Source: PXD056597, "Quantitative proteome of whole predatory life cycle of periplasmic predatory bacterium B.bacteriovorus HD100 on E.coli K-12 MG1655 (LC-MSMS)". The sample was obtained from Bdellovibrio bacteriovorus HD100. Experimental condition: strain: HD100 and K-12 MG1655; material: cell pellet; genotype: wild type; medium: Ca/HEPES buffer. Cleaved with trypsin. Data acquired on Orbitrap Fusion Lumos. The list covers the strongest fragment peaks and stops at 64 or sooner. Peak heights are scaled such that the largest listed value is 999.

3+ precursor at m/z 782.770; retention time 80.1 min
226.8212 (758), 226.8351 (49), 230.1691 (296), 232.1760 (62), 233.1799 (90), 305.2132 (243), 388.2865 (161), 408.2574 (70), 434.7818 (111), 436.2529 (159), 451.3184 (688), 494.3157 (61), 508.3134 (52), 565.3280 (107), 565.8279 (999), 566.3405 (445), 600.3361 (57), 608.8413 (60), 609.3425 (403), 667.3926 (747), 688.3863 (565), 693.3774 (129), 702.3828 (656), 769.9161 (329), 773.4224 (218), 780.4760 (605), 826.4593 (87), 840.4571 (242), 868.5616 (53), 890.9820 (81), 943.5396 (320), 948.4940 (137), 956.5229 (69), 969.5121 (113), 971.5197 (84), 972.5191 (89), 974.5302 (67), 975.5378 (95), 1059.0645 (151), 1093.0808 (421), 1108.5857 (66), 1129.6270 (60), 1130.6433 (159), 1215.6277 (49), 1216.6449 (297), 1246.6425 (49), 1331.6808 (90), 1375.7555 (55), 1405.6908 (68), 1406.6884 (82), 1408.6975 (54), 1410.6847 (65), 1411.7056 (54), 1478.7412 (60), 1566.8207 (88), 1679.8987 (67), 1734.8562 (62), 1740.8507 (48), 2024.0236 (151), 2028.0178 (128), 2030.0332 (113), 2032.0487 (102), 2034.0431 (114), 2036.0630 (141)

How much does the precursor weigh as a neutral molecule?
The m/z less the proton mass (1.00728), all multiplied by 3, is 2345.288 Da.

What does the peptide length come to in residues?
The peptide is 11 residues long.

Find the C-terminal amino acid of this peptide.
The residue is lysine (K).

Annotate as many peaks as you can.
| m/z | ion |
|---|---|
| 451.3184 | y(1) |
| 566.3405 | y(2) |
| 667.3926 | y(3) |
| 780.4760 | y(4) |
| 943.5396 | y(5) |
| 1129.6270 | y(6) |
| 1216.6449 | y(7) |
| 1331.6808 | y(8) |
| 1478.7412 | y(9) |
| 436.2529 | b(1) |
| 868.5616 | b(2) |
| 434.7818 | b(2)²⁺ |
| 508.3134 | b(3)²⁺ |
| 1130.6433 | b(4) |
| 565.8279 | b(4)²⁺ |
| 609.3425 | b(5)²⁺ |
| 702.3828 | b(6)²⁺ |
| 1566.8207 | b(7) |
| 1679.8987 | b(8) |
| 840.4571 | b(8)²⁺ |
| 890.9820 | b(9)²⁺ |
| 948.4940 | b(10)²⁺ |
| 600.3361 | b(5)-H2O²⁺ |
| 693.3774 | b(6)-H2O²⁺ |
| 408.2574 | a(1) |
| 305.2132 | whole tag |

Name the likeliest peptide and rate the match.
[TMTpro]-MK[TMTpro]FDSWYLTDK[TMTpro]
Certainty: secure

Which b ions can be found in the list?
b1, b2, b3, b4, b5, b6, b7, b8, b9 and b10.

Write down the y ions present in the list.
y1, y2, y3, y4, y5, y6, y7, y8 and y9.

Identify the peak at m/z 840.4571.
The peak at m/z 840.4571 is the ion b(8)²⁺, which here means the first 8 residues (MKFDSWYL), charge 2+.